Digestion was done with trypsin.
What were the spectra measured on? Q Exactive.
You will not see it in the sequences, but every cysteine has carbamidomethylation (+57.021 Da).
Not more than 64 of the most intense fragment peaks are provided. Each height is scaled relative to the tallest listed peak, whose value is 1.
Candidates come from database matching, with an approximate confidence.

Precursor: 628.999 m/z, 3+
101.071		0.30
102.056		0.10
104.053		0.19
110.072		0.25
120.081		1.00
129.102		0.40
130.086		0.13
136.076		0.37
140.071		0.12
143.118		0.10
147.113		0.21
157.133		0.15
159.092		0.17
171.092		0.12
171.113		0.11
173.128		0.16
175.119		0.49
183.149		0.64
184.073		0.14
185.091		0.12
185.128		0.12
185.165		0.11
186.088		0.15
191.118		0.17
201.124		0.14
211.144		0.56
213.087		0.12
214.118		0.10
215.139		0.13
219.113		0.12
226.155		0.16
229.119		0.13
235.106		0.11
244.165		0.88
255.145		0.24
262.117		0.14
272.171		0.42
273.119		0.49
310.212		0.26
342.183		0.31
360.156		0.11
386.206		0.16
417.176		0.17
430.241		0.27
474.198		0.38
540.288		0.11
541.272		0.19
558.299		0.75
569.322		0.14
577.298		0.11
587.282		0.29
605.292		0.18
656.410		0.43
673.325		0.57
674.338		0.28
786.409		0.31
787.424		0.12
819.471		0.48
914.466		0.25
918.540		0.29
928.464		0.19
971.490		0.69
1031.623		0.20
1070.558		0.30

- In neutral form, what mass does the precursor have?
  Neutral mass = 3 × (m/z − 1.00728) = 1883.975 Da.

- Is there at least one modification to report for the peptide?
  No.

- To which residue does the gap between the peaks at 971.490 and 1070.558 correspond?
  Peak-to-peak difference 99.068; matches valine (V), residue mass 99.068.

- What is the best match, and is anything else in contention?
  ETFGGLPIVGGALDQGTPR, probability 0.99

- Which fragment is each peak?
  120.081 imm F, 558.299 y(5), 971.490 y(10), 183.149 int(LP-CO), 673.325 y(6), 211.144 int(LP), 175.119 y(1), 272.171 y(2), 474.198 b(5)-H2O, 786.409 y(7), 101.071 imm Q, 1070.558 y(11), 587.282 b(6)-H2O, 430.241 y(4), 310.212 int(PIV), 914.466 y(9), 255.145 y(2)-NH3, 541.272 y(5)-NH3, 605.292 b(6), 417.176 b(4)-H2O, 157.133 int(AL-CO), 186.088 int(QG), 201.124 int(LD-CO), 262.117 int(FGG), 229.119 int(LD), 213.087 b(2)-H2O, 185.128 int(AL), 577.298 a(6), 171.113 int(GL), 360.156 b(3)-H2O, 540.288 y(5)-H2O, 143.118 int(GL-CO), 214.118 int(VGG), 102.056 a(1)

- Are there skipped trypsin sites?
  None present.

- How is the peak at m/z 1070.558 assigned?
  Peak m/z 1070.558 -> y(11): the last 11 residues (VGGALDQGTPR), charge 1+.

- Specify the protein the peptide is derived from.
  Uncharacterized protein (NCU07112, Q7S663), residues 408 to 426.